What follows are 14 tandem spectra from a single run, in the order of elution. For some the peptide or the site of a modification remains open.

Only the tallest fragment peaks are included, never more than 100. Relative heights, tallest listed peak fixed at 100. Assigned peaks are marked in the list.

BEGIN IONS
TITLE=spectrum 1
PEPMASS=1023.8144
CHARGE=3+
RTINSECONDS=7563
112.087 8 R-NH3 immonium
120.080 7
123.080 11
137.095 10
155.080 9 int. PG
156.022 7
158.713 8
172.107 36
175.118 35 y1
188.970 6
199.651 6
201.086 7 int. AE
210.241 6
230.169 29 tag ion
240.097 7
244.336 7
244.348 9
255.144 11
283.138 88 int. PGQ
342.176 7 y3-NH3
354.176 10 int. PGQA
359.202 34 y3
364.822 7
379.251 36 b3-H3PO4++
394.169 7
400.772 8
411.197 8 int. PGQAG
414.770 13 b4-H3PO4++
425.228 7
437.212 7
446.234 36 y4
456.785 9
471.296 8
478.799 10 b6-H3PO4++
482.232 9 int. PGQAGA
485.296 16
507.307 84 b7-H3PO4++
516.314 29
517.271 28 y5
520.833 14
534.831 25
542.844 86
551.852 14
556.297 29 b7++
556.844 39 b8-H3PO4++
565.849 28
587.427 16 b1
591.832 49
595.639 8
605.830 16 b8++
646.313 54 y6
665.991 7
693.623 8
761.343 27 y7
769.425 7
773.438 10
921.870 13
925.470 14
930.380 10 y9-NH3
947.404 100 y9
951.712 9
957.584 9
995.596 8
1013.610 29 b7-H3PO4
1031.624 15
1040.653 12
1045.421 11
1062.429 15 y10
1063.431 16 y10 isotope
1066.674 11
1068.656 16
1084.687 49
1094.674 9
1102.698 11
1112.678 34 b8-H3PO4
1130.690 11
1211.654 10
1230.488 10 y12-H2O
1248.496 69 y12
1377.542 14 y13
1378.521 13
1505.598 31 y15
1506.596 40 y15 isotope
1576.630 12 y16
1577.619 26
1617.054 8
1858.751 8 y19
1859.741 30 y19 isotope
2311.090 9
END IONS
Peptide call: [TMT6plex]-K[TMT6plex]TS[Phospho]AAGGVPGQAGAEGEDGEDEASPSR selected as M+1, 0.85; alternatively [TMT6plex]-K[TMT6plex]T[Phospho]SAAGGVPGQAGAEGEDGEDEASPSR selected as M+1, 0.10

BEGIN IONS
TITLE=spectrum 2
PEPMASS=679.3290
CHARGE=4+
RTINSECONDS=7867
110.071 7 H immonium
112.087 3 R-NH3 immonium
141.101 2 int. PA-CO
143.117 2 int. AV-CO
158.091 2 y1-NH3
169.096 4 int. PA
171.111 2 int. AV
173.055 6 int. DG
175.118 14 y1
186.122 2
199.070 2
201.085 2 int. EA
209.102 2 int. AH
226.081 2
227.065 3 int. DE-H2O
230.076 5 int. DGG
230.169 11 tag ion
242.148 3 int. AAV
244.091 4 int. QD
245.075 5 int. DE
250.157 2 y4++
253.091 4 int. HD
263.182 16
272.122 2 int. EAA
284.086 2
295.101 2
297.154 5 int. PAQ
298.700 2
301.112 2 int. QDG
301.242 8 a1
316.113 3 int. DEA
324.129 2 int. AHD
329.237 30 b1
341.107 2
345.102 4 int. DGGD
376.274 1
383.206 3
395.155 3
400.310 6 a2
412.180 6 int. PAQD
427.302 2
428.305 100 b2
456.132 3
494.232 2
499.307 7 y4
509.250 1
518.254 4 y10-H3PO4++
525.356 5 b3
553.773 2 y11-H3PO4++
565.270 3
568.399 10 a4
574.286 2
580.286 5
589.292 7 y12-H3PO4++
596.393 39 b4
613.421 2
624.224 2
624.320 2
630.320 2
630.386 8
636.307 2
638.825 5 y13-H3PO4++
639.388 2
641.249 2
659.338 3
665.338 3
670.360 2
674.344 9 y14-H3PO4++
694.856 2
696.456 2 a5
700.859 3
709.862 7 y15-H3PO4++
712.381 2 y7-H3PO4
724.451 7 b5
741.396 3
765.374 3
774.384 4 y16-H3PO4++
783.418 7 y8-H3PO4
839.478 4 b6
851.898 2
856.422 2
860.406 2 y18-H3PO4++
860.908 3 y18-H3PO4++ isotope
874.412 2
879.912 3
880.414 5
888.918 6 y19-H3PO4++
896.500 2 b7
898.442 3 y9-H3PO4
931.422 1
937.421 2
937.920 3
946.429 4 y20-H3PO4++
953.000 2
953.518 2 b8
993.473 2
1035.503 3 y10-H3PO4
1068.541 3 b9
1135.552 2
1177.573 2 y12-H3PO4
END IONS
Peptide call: [TMT6plex]-VVPAQDGGDEAAVAAHDAGSS[Phospho]PARR selected as M+1, 0.85; alternatively [TMT6plex]-VVPAQDGGDEAAVAAHDAGS[Phospho]SPARR selected as M+1, 0.15

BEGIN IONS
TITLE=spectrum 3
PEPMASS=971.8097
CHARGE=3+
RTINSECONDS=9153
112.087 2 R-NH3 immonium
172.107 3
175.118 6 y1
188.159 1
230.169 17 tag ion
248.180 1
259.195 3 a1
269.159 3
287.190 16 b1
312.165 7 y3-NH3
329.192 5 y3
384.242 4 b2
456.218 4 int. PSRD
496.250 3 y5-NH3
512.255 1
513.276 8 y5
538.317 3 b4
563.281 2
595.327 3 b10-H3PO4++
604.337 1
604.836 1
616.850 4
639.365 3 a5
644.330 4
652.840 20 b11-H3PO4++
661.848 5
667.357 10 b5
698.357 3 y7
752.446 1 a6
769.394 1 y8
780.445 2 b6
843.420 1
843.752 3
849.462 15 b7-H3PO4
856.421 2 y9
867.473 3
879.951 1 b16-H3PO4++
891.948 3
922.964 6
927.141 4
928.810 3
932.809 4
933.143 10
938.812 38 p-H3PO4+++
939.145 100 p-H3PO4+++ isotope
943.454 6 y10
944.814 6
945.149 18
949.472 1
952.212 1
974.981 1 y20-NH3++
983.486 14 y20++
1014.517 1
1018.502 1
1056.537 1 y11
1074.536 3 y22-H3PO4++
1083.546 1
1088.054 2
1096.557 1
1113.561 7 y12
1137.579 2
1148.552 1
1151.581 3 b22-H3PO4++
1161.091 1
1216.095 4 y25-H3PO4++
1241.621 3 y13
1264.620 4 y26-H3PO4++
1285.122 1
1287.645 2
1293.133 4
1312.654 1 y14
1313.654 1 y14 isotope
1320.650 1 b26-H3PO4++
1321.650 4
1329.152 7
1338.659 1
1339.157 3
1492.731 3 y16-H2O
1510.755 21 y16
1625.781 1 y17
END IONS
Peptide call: [TMT6plex]-GPPGELS[Phospho]PSRDPTAQGLSSAGQPSPGR selected as M+1, 0.95

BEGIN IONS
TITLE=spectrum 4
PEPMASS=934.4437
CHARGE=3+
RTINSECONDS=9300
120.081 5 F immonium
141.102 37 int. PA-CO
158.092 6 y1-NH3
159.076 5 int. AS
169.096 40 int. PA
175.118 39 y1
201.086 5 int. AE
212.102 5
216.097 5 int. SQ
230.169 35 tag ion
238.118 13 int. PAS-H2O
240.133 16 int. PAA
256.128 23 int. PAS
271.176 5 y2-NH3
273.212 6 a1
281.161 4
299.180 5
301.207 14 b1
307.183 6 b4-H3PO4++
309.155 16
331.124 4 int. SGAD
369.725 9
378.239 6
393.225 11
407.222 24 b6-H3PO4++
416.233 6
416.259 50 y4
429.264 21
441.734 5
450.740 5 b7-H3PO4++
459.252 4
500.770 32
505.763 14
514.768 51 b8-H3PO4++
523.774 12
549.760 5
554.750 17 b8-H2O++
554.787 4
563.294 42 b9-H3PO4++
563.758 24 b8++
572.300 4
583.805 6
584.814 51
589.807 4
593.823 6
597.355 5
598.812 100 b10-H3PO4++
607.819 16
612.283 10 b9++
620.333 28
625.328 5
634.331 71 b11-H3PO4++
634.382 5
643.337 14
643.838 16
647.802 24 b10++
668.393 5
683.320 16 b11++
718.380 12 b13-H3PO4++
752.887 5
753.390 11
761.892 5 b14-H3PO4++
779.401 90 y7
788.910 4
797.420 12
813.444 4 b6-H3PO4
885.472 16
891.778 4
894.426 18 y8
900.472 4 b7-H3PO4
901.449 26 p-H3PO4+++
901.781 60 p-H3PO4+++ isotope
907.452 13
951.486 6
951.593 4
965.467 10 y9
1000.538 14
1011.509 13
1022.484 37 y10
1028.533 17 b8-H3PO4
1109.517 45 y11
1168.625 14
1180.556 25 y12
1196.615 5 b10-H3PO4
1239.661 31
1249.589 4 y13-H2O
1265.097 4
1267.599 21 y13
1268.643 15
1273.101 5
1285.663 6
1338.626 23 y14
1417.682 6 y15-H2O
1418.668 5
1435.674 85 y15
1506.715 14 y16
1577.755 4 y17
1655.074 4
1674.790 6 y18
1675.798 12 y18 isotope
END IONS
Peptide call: [TMT6plex]-AS[Phospho]SRAESQPAAPASASGADSFEGAIR selected as M+1, 0.50; alternatively [TMT6plex]-ASS[Phospho]RAESQPAAPASASGADSFEGAIR selected as M+1, 0.45

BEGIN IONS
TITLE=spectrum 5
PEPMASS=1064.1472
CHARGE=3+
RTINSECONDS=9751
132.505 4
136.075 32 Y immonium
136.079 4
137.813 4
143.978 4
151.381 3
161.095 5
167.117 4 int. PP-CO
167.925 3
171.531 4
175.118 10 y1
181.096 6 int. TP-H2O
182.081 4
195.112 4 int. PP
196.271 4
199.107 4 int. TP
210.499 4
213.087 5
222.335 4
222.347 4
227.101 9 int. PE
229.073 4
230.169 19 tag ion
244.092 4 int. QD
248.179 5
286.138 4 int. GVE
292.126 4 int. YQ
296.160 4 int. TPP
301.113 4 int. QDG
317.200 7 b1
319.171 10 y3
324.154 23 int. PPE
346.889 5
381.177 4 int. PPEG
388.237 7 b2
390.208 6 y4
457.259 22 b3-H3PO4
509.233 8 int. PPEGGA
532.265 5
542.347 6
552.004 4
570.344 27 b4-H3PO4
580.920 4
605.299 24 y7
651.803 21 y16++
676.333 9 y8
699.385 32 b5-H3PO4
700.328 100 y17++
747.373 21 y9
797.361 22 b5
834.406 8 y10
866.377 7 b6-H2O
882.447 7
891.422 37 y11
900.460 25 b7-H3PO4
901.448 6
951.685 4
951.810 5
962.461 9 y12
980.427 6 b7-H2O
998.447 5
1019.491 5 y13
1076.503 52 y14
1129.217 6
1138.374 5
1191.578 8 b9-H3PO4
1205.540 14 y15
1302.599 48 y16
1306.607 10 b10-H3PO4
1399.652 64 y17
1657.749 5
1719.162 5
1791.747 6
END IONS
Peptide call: [TMT6plex]-SAS[Phospho]LESNYQDGVETPPEGGAGSAAGSAAGSR selected as M+1, 0.99

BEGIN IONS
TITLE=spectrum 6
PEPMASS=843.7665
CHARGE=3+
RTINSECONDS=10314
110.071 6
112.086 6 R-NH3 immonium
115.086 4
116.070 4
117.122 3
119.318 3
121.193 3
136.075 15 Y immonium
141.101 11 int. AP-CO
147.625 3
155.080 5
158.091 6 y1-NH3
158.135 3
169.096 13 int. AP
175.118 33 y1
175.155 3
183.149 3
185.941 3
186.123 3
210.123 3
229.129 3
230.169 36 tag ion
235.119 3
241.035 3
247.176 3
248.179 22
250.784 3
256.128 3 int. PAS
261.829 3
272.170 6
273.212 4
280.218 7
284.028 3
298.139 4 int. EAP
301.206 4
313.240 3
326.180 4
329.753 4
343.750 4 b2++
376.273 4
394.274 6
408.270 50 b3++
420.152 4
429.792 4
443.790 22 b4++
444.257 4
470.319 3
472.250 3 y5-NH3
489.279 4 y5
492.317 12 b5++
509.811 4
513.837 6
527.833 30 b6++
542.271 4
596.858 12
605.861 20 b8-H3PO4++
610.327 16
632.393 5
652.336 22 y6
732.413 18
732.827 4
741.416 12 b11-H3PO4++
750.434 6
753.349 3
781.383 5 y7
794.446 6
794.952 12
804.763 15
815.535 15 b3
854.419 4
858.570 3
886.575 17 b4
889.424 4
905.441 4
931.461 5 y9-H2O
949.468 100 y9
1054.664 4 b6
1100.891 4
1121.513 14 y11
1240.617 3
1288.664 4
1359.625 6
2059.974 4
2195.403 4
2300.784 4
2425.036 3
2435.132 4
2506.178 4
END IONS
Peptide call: [TMT6plex]-K[TMT6plex]VEAPASS[Phospho]VGDPAEYGTGVR selected as M+1, 0.60; alternatively [TMT6plex]-K[TMT6plex]VEAPAS[Phospho]SVGDPAEYGTGVR selected as M+1, 0.40

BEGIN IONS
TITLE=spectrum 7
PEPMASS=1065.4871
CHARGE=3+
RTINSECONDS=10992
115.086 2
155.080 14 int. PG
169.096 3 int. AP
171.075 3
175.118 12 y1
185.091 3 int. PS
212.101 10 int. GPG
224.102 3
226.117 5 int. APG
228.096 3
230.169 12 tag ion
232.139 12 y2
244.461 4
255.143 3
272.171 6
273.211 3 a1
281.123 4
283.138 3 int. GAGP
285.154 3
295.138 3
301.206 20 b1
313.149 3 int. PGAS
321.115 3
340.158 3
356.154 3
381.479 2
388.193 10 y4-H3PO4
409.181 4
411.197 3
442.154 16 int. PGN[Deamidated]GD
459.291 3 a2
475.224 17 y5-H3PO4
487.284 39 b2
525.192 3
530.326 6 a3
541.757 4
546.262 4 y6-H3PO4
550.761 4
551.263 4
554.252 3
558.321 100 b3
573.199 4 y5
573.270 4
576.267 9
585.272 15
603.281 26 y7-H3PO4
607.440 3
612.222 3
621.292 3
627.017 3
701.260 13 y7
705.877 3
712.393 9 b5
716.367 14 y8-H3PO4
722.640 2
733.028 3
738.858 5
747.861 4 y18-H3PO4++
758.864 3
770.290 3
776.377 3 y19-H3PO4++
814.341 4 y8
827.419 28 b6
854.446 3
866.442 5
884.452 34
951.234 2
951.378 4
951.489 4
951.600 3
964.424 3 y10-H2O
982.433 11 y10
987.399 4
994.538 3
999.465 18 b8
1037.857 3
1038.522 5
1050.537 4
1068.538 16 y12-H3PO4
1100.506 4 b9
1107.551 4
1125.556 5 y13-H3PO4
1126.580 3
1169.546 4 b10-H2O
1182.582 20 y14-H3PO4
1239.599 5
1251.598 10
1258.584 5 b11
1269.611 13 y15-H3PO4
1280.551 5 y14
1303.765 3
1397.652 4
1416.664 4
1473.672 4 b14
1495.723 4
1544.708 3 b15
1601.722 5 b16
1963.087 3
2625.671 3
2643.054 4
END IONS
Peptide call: [TMT6plex]-AWAPGN[Deamidated]GDTSASAGAGPGASGGPSPALGASSS[Phospho]GR selected as M+1, 0.90

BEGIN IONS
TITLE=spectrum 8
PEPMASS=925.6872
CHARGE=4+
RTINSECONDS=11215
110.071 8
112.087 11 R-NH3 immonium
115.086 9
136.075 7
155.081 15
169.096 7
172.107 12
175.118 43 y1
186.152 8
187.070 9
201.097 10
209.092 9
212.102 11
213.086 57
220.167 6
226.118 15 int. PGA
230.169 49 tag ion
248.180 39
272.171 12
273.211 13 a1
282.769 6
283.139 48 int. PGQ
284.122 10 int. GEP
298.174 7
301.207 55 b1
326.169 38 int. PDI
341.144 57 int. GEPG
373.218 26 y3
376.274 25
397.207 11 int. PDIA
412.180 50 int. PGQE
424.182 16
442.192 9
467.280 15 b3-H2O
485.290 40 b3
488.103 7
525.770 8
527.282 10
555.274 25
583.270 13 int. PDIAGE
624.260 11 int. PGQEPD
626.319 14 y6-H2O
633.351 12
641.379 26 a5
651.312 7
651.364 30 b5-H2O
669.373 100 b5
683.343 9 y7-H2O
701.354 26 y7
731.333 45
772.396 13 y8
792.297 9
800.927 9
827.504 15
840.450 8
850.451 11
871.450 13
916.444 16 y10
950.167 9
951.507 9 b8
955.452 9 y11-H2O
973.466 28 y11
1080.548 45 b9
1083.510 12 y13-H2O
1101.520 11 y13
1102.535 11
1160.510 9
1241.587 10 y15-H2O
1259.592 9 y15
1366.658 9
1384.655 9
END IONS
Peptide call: [TMT6plex]-APSPSPGQEPDIAGEPGADT[Phospho]LAAGTGAGGSAGPSSPTR selected as M+2, 0.65; alternatively [TMT6plex]-APSPSPGQEPDIAGEPGADTLAAGT[Phospho]GAGGSAGPSSPTR selected as M+2, 0.20

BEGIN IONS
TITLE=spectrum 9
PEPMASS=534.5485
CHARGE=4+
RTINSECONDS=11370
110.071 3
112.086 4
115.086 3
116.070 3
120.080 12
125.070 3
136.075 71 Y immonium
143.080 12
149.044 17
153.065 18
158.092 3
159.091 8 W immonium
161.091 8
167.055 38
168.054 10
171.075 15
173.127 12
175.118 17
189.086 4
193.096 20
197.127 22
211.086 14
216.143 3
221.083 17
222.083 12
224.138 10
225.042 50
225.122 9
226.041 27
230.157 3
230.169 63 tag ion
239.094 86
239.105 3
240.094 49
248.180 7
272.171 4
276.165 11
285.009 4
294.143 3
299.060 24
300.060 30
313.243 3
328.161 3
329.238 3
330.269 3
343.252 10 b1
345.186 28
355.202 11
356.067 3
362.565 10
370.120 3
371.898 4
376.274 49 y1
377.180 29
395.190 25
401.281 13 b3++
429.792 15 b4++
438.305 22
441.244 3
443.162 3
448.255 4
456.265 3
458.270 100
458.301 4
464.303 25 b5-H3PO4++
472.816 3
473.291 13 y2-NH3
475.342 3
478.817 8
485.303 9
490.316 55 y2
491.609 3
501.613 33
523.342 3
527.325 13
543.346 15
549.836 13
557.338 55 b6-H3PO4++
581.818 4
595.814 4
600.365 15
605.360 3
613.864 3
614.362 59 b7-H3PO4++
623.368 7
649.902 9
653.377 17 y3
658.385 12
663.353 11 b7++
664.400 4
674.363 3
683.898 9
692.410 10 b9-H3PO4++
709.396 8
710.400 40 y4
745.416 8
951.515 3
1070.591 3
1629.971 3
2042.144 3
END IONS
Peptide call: [TMT6plex]-ITK[TMT6plex]GS[Phospho]WNVGYNK[TMT6plex] selected as M+1, 0.99

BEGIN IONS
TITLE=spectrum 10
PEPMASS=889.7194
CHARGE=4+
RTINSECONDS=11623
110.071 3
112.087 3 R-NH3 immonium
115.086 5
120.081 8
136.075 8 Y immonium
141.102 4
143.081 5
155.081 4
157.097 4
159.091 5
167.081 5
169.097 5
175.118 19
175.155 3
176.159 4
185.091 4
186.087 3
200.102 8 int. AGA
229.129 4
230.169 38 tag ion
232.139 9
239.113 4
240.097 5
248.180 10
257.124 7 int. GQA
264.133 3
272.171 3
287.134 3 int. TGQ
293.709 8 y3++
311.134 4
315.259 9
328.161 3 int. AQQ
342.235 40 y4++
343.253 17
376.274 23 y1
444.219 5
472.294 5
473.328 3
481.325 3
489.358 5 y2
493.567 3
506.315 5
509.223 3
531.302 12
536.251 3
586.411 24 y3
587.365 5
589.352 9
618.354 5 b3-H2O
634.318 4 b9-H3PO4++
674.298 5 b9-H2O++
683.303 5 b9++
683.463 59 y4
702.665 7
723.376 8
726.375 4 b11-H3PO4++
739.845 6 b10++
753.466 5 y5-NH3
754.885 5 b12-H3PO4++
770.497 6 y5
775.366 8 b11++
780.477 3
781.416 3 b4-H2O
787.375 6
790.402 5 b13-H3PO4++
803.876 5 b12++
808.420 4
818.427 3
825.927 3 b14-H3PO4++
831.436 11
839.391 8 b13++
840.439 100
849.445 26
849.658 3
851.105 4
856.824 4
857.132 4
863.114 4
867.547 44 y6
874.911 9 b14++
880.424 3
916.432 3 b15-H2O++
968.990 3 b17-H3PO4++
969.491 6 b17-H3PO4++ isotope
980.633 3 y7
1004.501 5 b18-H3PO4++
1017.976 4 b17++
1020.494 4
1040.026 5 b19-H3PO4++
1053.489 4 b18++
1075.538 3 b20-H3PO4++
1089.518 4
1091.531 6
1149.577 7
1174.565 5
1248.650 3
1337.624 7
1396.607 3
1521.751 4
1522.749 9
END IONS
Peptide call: [TMT6plex]-RYSYSS[Phospho]PSQLAGAATGQAAAAQQLPSPPLK[TMT6plex] selected as M+1, 0.70; alternatively [TMT6plex]-RYSYS[Phospho]SPSQLAGAATGQAAAAQQLPSPPLK[TMT6plex] selected as M+1, 0.10; alternatively [TMT6plex]-RYSYSSPS[Phospho]QLAGAATGQAAAAQQLPSPPLK[TMT6plex] selected as M+1, 0.10; alternatively [TMT6plex]-RYS[Phospho]YSSPSQLAGAATGQAAAAQQLPSPPLK[TMT6plex] selected as M+1, 0.05

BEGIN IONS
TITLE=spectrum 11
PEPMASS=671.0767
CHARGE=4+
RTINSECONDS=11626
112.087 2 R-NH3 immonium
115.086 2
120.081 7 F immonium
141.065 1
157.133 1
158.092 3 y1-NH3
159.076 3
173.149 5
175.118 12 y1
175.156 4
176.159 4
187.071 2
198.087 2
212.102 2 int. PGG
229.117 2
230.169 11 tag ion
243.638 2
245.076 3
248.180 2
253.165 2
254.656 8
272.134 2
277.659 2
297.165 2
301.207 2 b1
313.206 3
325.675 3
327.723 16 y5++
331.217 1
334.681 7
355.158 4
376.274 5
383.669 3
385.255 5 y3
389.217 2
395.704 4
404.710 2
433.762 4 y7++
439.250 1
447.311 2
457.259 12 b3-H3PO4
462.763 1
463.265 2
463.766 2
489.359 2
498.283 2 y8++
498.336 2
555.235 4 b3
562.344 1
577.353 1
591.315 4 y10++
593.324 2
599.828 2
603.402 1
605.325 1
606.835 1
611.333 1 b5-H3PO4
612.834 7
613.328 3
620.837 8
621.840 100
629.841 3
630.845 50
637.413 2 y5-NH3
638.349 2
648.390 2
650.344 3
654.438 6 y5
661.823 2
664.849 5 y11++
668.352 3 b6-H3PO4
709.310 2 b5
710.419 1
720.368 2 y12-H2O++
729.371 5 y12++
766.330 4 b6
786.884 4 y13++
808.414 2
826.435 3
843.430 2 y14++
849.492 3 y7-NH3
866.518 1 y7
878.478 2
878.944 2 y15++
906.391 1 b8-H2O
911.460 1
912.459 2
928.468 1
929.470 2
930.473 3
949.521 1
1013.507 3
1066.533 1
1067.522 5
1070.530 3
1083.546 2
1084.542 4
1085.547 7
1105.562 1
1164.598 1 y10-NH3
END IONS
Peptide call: [TMT6plex]-ASS[Phospho]PGGASALDEFGEEPDIRPLR selected as M+1, 0.70; alternatively [TMT6plex]-AS[Phospho]SPGGASALDEFGEEPDIRPLR selected as M+1, 0.25

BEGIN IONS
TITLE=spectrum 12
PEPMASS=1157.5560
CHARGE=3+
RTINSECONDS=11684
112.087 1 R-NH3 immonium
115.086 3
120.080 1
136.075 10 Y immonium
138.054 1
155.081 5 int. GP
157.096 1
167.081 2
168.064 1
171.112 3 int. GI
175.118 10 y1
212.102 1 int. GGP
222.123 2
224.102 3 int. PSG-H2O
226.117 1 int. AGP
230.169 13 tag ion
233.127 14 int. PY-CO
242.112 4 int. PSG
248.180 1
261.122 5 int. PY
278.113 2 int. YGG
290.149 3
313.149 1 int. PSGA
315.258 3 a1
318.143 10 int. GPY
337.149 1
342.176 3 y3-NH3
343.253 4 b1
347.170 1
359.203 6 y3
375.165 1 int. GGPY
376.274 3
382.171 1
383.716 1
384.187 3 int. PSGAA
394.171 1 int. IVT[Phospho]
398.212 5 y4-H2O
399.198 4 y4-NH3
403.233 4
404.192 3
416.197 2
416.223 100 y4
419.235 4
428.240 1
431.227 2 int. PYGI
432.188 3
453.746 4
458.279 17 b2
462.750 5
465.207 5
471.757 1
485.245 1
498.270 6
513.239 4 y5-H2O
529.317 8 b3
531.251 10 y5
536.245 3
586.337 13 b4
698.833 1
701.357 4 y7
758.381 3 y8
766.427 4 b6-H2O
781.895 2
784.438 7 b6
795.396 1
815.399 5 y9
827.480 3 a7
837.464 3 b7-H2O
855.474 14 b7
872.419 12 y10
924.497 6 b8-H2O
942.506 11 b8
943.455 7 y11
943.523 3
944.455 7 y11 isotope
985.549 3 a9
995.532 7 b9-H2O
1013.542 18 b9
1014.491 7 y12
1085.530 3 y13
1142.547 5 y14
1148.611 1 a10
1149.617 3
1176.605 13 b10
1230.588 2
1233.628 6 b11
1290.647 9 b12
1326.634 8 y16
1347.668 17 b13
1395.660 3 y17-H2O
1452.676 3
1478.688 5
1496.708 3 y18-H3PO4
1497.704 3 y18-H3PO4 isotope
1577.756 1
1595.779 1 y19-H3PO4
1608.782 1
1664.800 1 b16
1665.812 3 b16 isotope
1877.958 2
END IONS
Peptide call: [TMT6plex]-IDAGPTASAYGGGPYGIVT[Phospho]SPSGAAAGGGGLN[Deamidated]GPSR, 0.90

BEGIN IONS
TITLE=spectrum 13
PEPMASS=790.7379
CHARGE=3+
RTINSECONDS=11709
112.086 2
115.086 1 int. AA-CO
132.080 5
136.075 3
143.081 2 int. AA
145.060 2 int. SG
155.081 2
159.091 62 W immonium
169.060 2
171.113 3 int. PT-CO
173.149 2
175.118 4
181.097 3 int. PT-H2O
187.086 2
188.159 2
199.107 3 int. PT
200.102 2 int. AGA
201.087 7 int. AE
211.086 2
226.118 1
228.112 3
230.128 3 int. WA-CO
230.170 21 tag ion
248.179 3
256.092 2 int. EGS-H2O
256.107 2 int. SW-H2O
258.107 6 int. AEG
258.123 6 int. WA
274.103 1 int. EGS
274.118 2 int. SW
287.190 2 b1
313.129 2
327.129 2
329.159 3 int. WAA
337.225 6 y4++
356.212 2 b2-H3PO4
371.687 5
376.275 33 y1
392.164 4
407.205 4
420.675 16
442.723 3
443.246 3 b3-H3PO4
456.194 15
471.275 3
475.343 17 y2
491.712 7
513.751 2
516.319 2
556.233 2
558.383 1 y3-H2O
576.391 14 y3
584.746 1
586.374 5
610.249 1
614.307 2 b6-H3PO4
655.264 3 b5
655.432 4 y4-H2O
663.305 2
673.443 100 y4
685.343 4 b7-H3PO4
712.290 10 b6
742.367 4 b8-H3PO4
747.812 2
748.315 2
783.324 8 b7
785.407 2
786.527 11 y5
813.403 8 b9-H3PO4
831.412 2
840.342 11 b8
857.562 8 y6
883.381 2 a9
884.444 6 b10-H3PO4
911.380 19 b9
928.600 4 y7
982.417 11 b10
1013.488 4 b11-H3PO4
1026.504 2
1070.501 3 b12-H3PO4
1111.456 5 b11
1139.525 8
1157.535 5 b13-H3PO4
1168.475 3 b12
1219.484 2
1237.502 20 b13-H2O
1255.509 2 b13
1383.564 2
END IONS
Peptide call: [TMT6plex]-GS[Phospho]SGGGAGAAEGSWAALPTVK[TMT6plex] selected as M+1, 0.60; alternatively [TMT6plex]-GSS[Phospho]GGGAGAAEGSWAALPTVK[TMT6plex] selected as M+1, 0.40

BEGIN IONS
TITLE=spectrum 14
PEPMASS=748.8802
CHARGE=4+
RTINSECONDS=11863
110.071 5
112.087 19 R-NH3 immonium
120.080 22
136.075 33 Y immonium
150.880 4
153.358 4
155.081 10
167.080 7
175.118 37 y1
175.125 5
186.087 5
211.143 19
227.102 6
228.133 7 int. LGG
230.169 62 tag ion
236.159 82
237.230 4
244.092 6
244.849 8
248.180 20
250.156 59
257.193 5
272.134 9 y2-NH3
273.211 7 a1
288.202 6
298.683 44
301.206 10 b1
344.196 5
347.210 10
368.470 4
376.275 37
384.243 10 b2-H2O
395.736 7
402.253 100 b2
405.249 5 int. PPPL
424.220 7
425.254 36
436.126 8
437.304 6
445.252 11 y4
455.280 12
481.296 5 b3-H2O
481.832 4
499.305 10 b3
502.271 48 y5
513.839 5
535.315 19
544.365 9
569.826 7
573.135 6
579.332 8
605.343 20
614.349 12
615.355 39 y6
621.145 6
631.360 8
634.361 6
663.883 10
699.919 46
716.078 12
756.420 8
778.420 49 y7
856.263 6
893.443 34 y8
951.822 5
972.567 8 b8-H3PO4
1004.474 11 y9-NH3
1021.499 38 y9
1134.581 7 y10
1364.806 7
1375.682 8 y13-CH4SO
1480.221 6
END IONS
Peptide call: [TMT6plex]-ATPPPPLS[Phospho]PSAVQGM[Oxidation]TLQDYLGGVNR selected as M+1, 0.90

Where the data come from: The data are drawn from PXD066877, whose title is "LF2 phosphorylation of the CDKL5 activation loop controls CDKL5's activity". Organism of origin: Chlamydomonas reinhardtii. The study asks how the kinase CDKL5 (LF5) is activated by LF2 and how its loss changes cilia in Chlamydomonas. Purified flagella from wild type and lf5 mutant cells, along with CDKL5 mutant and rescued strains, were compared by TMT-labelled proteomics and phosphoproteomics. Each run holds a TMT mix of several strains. The sample: method: TMT 6-plex, Q Exactive Plus. Protease used: trypsin. For these spectra the fragmentation method was HCD.